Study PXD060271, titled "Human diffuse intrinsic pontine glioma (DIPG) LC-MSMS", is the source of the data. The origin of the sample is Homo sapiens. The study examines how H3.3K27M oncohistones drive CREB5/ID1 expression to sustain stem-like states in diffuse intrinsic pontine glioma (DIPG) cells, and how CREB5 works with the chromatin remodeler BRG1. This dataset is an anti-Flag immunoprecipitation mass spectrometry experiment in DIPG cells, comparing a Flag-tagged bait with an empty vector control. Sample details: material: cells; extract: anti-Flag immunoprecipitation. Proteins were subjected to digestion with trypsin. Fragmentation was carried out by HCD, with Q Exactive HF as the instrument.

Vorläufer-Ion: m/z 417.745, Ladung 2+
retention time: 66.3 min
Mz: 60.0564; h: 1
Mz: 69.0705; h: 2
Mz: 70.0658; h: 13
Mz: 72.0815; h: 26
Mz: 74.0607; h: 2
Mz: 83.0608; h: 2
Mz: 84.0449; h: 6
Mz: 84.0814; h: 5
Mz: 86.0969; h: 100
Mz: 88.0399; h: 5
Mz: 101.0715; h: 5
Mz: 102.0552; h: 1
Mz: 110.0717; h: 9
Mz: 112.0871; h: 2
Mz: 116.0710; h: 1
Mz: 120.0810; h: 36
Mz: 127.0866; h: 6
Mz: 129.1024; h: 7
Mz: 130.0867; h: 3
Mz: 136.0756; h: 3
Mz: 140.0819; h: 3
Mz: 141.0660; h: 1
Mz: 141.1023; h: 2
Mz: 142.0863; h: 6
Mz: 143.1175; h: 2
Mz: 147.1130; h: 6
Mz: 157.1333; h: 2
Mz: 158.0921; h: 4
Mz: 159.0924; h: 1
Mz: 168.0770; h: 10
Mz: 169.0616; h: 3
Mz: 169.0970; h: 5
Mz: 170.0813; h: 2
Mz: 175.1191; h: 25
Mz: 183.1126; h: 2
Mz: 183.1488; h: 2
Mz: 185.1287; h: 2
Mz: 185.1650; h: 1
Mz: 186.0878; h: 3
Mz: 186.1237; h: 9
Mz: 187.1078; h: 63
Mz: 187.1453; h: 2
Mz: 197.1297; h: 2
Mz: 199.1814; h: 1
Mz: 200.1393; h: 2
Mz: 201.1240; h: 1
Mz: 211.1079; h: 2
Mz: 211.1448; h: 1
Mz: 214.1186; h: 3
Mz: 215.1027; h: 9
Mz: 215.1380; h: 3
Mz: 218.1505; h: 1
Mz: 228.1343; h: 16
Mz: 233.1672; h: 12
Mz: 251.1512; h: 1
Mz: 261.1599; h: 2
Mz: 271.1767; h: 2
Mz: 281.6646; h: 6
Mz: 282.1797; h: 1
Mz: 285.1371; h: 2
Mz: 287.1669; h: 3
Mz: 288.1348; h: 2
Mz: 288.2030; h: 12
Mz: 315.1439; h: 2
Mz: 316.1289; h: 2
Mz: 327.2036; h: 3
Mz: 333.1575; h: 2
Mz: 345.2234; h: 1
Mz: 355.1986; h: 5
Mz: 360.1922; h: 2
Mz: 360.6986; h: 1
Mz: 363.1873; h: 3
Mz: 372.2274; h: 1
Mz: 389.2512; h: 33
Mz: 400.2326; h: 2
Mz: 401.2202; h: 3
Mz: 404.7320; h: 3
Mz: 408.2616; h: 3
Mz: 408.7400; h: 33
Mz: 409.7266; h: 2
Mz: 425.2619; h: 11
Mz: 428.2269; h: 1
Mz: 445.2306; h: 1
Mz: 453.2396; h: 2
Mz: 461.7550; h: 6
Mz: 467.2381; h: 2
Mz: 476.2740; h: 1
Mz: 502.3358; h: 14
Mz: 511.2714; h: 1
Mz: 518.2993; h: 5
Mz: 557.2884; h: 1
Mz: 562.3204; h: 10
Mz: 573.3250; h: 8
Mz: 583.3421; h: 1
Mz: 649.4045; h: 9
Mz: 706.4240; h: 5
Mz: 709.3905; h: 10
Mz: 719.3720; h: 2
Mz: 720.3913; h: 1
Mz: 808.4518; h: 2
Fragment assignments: 175.1191 y1 | 288.2030 y2 | 389.2512 y3 | 502.3358 y4 | 649.4045 y5 | 706.4240 y6 | 186.0878 b2 | 333.1575 b3 | 271.1767 y2-NH3 | 372.2274 y3-NH3 | 168.0770 b2-H2O | 169.0616 b2-NH3 | 315.1439 b3-H2O | 316.1289 b3-NH3 | 428.2269 b4-H2O | 101.0715 a1 | 158.0921 a2 | 408.7400 parent-H2O²⁺ | 187.1453 internal IT-CO | 197.1297 internal IT-H2O | 215.1380 internal IT | 233.1672 internal FI-CO | 261.1599 internal FI | 74.0607 Imm-T | 84.0449 Imm-Q-NH3 | 86.0969 Imm-L/I | 112.0871 Imm-R-NH3 | 120.0810 Imm-F
Best hit: QGFITLR
Confidence in the match: secure
Next best: none
Modifications: none; Molecular formula: C38H63N11O10; Calculated mass: 833.4759 Da; Explained intensity: 49%; Bonds covered: 6 of 6; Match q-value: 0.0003; Source protein: Midasin (MDN1, Q9NU22); Protein positions: 1267-1273; Organism: Homo sapiens